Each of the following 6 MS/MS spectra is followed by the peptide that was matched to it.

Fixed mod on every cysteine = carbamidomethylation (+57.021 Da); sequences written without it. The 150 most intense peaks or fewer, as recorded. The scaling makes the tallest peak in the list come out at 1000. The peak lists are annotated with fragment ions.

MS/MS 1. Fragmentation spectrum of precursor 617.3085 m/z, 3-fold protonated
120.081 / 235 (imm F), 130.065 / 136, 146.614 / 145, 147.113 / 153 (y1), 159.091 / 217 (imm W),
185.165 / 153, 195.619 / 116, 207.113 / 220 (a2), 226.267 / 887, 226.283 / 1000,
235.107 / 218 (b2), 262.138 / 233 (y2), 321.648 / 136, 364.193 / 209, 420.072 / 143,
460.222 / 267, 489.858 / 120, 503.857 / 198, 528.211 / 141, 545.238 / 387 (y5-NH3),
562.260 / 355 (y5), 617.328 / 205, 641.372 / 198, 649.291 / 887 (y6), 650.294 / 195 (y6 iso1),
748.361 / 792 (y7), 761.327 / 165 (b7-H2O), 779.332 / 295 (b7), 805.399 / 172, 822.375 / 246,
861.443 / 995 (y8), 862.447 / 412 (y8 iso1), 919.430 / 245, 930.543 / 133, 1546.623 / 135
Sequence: FSPMTTNPIIVSGGWDK
Reliability: 0.99
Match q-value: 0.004
Order not shown by the fragments: F1-S2, P3-N7, P8-I9, G13-W15

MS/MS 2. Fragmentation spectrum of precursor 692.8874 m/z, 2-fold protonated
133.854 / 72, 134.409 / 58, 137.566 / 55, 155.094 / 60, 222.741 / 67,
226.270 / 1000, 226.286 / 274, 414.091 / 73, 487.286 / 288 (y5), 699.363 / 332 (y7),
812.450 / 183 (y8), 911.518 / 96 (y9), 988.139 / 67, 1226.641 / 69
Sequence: LTTSAVLPDPATAK
Reliability: 0.90
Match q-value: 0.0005
Order not shown by the fragments: L1-A5, P8-D9, P10-K14

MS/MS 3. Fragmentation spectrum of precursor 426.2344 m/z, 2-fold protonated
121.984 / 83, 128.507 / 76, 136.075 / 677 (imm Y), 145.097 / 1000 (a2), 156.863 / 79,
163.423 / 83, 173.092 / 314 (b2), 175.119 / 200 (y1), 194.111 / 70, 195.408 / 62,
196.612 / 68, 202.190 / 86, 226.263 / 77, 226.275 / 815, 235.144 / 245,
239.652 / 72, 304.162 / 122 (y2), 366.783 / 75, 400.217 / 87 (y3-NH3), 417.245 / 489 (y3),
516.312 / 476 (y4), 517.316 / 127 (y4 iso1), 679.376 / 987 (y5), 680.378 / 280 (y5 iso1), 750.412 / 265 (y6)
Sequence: TAYVIER
Reliability: 0.99
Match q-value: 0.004
Order not shown by the fragments: none

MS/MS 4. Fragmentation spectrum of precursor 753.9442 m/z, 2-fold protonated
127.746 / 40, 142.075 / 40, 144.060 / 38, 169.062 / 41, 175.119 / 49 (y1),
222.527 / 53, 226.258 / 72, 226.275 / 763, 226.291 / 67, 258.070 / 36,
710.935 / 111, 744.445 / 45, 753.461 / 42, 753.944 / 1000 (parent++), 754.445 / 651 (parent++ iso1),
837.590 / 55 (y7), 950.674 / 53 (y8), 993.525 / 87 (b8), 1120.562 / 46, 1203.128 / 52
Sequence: (-17.03)-QRECLPLLLILR
Reliability: 0.90
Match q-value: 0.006
Order not shown by the fragments: Q1-C4, P6-L8

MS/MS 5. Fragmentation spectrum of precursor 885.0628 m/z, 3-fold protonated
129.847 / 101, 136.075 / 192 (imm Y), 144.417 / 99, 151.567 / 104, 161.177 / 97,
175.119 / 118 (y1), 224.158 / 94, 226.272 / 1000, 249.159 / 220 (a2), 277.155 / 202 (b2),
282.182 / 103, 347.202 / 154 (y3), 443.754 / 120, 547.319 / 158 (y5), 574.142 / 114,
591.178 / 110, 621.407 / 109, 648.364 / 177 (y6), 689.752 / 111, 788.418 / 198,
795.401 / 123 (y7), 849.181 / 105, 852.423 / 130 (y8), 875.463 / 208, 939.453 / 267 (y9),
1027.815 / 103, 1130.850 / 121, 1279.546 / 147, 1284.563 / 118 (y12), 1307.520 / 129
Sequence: YLLGLDVSGSM(+15.99)GCANCSGM(+15.99)TSLTAR
Reliability: 0.90
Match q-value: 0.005
Order not shown by the fragments: Y1-L2, L3-C13, A14-C16, S21-L22, T23-A24

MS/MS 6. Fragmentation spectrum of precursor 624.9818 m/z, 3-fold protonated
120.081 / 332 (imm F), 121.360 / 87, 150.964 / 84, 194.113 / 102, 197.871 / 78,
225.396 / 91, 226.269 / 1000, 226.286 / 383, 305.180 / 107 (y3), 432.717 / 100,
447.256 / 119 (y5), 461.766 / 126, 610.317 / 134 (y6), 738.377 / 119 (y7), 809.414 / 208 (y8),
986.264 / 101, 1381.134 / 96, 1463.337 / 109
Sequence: LAM(+15.99)IACLGFAAQYAATGK
Reliability: 0.90
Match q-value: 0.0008
Order not shown by the fragments: L1-A10, T16-K18

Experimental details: Species listed for the study: Synechocystis sp. PCC 6803 and Chlamydomonas reinhardtii. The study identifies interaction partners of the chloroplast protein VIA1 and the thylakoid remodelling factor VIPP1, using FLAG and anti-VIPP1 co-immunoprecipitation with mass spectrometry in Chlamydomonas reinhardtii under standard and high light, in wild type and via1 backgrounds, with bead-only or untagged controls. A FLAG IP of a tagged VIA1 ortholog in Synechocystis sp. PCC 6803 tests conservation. Recorded for this sample: extract: co-immunoprecipitation eluate, in-gel trypsin digest. Digested with trypsin. The experiment used HCD for fragmentation.